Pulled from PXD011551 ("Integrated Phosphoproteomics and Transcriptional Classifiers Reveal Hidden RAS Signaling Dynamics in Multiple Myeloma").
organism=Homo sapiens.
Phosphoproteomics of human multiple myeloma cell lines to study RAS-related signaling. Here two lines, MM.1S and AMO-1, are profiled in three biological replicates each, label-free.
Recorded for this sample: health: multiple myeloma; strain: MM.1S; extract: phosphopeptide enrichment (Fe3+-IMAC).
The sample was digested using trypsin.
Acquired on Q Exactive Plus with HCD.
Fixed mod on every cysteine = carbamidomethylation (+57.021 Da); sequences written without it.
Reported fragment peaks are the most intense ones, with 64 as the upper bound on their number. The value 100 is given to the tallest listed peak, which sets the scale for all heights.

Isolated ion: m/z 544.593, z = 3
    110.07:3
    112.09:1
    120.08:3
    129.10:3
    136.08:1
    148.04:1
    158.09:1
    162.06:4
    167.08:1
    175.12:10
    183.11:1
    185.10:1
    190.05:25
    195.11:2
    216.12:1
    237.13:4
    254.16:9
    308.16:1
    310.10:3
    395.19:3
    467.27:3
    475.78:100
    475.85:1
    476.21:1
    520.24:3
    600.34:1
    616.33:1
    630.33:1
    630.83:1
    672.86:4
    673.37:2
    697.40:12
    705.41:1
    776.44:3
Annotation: y1 +R at 175.12 | y6 at 600.34 | y7 +P at 697.40 | y9++ +PR at 475.78 | b1 +(+42.01)-M(+15.99) at 190.05 | y1-NH3 at 158.09 | y9-NH3++ at 467.27 | y12-H3PO4++ at 616.33 | a1 at 162.06 | int(PR) at 254.16 | Imm-R-NH3 at 112.09
First choice: (+42.01)-M(+15.99)IS(+79.97)PDPRPSPGLAR (prob. 90%)
Molecular formula: C66H111N20O24PS | Calculated mass: 1630.7538 Da | Share of listed intensity explained: 78% | Protein: TRAF3-interacting JNK-activating modulator (TRAF3IP3, Q9Y228) | Neutral mass: 1630.757 Da | Residues whose order the peaks leave open: I2-D5, P6-R7, S9-A13